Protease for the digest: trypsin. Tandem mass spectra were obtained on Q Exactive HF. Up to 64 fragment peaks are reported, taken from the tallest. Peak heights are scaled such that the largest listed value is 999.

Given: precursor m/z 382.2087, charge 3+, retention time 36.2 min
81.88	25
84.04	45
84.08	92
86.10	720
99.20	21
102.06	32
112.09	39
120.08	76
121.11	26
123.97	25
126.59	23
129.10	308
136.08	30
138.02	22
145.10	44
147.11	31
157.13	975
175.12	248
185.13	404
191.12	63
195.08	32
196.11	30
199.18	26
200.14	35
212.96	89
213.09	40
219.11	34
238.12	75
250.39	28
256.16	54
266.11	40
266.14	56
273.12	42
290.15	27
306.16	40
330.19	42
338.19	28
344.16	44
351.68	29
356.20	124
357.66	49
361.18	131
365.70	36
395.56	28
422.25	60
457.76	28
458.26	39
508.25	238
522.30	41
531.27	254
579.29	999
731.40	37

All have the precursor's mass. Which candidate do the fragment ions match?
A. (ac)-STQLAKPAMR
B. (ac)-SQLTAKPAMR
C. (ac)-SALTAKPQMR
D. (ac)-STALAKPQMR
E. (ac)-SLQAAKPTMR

It's D: (ac)-STALAKPQMR. Totals of matched b and y ions: 3 for A, 2 for B, 7 for C, 9 for D and 2 for E.

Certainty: near certain
Ions assigned: [(175.12, "y1"), (306.16, "y2"), (531.27, "y4"), (266.14, "y4^2"), (330.19, "y5^2"), (365.70, "y6^2"), (422.25, "y7^2"), (457.76, "y8^2"), (356.20, "b7^2"), (213.09, "b2-18"), (102.06, "a1"), (256.16, "int. ALA"), (84.04, "Imm-Q-17"), (84.08, "Imm-K-17"), (86.10, "Imm-L/I"), (112.09, "Imm-R-17")]